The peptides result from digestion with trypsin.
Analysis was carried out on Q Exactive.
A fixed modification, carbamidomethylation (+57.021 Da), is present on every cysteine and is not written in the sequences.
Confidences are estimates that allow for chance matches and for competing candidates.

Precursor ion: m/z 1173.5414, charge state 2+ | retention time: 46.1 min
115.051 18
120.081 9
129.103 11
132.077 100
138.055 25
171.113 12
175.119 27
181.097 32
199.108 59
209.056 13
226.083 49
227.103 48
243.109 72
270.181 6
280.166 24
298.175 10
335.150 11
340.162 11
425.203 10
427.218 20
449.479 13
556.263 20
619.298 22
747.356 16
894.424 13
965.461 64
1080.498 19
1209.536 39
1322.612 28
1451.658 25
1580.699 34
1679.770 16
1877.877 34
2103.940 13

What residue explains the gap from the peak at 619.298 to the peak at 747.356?
Gap: 128.058 | Match: glutamine (Q) | Residue mass: 128.059

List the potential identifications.
NQPEPTVEEIEDAFQGNLCR [99%]

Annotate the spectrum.
imm F at 120.081; int PT-28 at 171.113; y1 at 175.119; int PT-18 at 181.097; int PT at 199.108; b2-17 at 226.083; int PE at 227.103; b2 at 243.109; int PTV-18 at 280.166; int PTV at 298.175; y2 at 335.150; b3 at 340.162; int PEPT at 425.203; int EPTV at 427.218; int PTVEE at 556.263; y5 at 619.298; y6 at 747.356; y7 at 894.424; y8 at 965.461; y9 at 1080.498; y10 at 1209.536; y11 at 1322.612; y12 at 1451.658; y13 at 1580.699; y14 at 1679.770; y16 at 1877.877

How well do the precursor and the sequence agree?
The mass error is +3.8 ppm, as the calculated m/z is 1173.5370.

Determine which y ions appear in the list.
y1, y2, y5, y6, y7, y8, y9, y10, y11, y12, y13, y14 and y16.

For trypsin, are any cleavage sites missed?
No missed cleavages.

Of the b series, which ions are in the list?
b2 and b3.